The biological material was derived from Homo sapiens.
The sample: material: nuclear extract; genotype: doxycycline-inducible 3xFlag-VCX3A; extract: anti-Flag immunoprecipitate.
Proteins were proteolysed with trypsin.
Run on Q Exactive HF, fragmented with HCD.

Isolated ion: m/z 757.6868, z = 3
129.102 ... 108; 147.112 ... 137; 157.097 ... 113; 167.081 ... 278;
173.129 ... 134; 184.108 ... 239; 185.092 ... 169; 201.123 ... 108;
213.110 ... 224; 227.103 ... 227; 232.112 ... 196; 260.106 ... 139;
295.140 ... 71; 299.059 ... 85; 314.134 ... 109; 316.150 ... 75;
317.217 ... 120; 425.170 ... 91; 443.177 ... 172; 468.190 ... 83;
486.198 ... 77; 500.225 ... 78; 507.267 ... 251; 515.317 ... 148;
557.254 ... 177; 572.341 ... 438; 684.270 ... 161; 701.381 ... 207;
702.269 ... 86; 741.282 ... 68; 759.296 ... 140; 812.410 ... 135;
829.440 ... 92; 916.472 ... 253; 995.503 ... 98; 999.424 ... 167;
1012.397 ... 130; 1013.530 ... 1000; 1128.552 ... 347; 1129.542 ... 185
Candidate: QMPESEGPSSLDPSQEGPTGLK
Reliability: very high
Runners-up: none
Error: +0.6 ppm | Share of listed intensity explained: 78% | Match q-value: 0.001 | Peptide ends: one end was not made by the enzyme
Assignments:
129.102 ... 108 y1-H2O; 147.112 ... 137 y1; 157.097 ... 113 internal-PS-CO; 167.081 ... 278 internal-PS-H2O;
173.129 ... 134 ?; 184.108 ... 239 ?; 185.092 ... 169 internal-PS; 201.123 ... 108 y4-NH3 2+;
213.110 ... 224 ?; 227.103 ... 227 internal-PE; 232.112 ... 196 a2; 260.106 ... 139 b2;
295.140 ... 71 ?; 299.059 ... 85 ?; 314.134 ... 109 internal-PES; 316.150 ... 75 internal-SLD;
317.217 ... 120 y3; 425.170 ... 91 ?; 443.177 ... 172 internal-PESE; 468.190 ... 83 b4-H2O;
486.198 ... 77 b4; 500.225 ... 78 ?; 507.267 ... 251 y10 2+; 515.317 ... 148 y5;
557.254 ... 177 ?; 572.341 ... 438 y6; 684.270 ... 161 b6-H2O; 701.381 ... 207 y7;
702.269 ... 86 b6; 741.282 ... 68 b7-H2O; 759.296 ... 140 b7; 812.410 ... 135 y8-NH3;
829.440 ... 92 y8; 916.472 ... 253 y9; 995.503 ... 98 ?; 999.424 ... 167 ?;
1012.397 ... 130 b10-H2O; 1013.530 ... 1000 y10; 1128.552 ... 347 y11; 1129.542 ... 185 ?